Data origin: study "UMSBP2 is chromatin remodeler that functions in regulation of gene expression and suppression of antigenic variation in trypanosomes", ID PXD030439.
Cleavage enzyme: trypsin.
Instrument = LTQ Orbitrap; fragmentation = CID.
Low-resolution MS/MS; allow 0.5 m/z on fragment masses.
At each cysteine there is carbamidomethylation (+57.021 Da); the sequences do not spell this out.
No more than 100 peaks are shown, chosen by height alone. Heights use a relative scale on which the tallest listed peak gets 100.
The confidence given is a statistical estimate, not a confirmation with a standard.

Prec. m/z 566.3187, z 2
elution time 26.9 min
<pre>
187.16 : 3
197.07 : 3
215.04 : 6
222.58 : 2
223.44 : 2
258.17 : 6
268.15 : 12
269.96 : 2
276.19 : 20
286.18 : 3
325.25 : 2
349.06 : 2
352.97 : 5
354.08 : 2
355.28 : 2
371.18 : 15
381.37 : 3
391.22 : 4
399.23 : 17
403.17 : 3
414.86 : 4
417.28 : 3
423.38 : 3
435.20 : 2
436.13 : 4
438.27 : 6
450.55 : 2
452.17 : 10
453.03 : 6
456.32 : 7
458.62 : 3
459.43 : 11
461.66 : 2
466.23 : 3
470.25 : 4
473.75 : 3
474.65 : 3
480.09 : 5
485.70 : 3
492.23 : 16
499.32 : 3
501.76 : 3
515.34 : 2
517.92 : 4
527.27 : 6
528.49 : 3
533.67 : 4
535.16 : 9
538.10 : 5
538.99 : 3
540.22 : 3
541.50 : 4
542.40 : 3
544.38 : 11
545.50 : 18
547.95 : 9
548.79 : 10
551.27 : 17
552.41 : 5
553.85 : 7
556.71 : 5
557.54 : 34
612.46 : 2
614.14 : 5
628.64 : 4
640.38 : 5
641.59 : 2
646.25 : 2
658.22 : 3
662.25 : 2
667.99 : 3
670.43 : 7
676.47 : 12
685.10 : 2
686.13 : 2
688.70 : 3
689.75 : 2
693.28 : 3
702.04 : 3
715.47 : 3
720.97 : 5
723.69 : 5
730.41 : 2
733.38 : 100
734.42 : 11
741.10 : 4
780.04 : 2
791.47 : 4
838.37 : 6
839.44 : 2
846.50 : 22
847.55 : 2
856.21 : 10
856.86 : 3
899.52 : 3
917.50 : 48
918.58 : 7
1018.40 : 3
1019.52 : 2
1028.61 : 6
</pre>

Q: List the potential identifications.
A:
- LTAIGLATDEK - 99%

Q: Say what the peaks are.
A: 733.38: y7 | 917.50: y9 | 557.54: parent-H2O 2+ | 846.50: y8 | 276.19: y2 | 551.27: b6-H2O | 399.23: b4 | 492.23: y4 | 676.47: y6 | 268.15: b3-H2O | 734.42: y7 isotope | 459.43: y9 2+ | 456.32: b5 | 918.58: y9 isotope | 438.27: b5-H2O | 552.41: b6-H2O isotope | 640.38: b7 | 391.22: y3 | 197.07: b2-H2O | 187.16: a2 | 899.52: y9-H2O | 286.18: b3 | 847.55: y8 isotope